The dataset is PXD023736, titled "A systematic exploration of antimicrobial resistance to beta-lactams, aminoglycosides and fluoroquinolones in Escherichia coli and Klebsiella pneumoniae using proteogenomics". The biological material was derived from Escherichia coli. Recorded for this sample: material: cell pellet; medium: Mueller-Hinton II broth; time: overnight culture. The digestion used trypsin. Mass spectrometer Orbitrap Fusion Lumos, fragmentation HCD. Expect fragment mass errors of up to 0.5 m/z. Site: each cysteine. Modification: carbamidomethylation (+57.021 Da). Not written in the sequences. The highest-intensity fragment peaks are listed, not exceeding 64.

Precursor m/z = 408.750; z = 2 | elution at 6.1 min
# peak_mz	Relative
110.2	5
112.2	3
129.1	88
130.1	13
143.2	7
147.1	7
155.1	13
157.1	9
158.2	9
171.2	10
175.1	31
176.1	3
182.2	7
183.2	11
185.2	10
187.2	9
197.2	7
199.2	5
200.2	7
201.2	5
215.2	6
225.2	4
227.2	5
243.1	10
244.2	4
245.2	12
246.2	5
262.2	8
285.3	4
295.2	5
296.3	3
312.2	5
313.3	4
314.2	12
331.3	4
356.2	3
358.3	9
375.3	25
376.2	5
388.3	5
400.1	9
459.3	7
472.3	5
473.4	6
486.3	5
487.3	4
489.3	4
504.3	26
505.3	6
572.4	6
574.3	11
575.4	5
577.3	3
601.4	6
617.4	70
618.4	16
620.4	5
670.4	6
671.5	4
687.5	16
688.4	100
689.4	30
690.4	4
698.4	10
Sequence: KALELSR
Reliability: 99%
Other possibilities: none
Formula: C35H65N11O11
Monoisotopic mass: 815.4865 Da
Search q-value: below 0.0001
Source protein: Asparagine synthetase B [glutamine-hydrolyzing] (asnB, P22106)
Taxon: Escherichia coli
Observed mass: 815.485 Da
Order not shown by the fragments: none
Peak assignments:
175.1	y1
262.2	y2
375.3	y3
504.3	y4
617.4	y5
688.4	y6
200.2	b2
157.1	y1-18
158.2	y1-17
245.2	y2-17
358.3	y3-17
486.3	y4-18
670.4	y6-18
182.2	b2-18
183.2	b2-17
295.2	b3-18
285.3	a3
376.2	y3 13C
505.3	y4 13C
618.4	y5 13C
689.4	y6 13C